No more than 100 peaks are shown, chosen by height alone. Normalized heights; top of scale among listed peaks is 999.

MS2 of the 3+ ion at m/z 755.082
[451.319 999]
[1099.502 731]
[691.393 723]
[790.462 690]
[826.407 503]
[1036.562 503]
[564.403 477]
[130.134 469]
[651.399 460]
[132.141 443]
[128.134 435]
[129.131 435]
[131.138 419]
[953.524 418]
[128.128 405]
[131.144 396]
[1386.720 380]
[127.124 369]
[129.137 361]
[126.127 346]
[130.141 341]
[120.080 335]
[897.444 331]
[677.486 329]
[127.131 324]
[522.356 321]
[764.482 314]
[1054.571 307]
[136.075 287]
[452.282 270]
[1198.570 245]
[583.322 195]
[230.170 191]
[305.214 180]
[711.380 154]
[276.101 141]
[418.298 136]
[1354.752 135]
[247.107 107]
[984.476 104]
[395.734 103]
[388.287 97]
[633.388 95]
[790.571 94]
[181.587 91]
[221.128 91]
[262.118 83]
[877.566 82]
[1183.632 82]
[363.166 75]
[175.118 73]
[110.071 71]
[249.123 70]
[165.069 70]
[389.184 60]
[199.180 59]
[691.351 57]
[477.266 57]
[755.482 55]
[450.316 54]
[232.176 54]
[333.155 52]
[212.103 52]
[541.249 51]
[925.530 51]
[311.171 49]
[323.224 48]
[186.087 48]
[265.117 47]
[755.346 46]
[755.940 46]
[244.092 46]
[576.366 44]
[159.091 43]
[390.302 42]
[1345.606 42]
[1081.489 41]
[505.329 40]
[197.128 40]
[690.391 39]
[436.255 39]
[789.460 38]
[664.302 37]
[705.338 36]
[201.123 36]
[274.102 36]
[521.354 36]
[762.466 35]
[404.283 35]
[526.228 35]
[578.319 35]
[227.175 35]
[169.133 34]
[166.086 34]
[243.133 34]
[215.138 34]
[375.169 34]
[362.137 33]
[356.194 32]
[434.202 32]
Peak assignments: 451.319 is y1 +K(tmtpro) | 564.403 is y2 +L | 677.486 is y3 +L | 790.571 is y4 +L | 452.282 is b1 +(tmtpro)-F | 583.322 is b2 +M | 711.380 is b3 +Q | 826.407 is b4 +D | 897.444 is b5 +A | 984.476 is b6 +S | 1099.502 is b7 +D | 1198.570 is b8 +V | 1345.606 is b9 +M(ox) | 1081.489 is b7-H2O | 274.102 is internal-DAS | 362.137 is internal-DVM(ox) | 375.169 is internal-VM(ox)Q | 389.184 is internal-M(ox)QL | 120.080 is imm(F) | 305.214 is tag ion | 126.127 is reporter | 127.124 is reporter | 127.131 is reporter | 128.128 is reporter | 128.134 is reporter | 129.131 is reporter | 129.137 is reporter | 130.134 is reporter | 130.141 is reporter | 131.138 is reporter | 131.144 is reporter | 132.141 is reporter
Candidate sequences:
1) (tmtpro)-FMQDASDVM(ox)QLLLK(tmtpro) (0.99)
Mods: a TMTpro tag on the N-terminus, oxidation on M9 and a TMTpro tag on K14 | Protein match: Importin-5 (Ipo5, Q8BKC5) | Location: 573-586
Probably co-isolated: (tmtpro)-LSADVYTFNALIEAK(tmtpro) (3+, m/z 755.10): 505.329 is b2 | 522.356 is y2 | 576.366 is b3 | 651.399 is y3 | 691.393 is b4 | 764.482 is y4 | 790.462 is b5 | 877.566 is y5 | 953.524 is b6 | 1054.571 is b7 | 1386.720 is b10

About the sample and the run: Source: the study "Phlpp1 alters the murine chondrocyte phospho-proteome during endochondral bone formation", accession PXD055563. The biological source of the sample is Mus musculus. Recorded for this sample: material: chondrocytes; extract: total protein (unenriched); fraction: 12. Proteins were cut into peptides with trypsin. Mass spectrometer used: Orbitrap Fusion Lumos.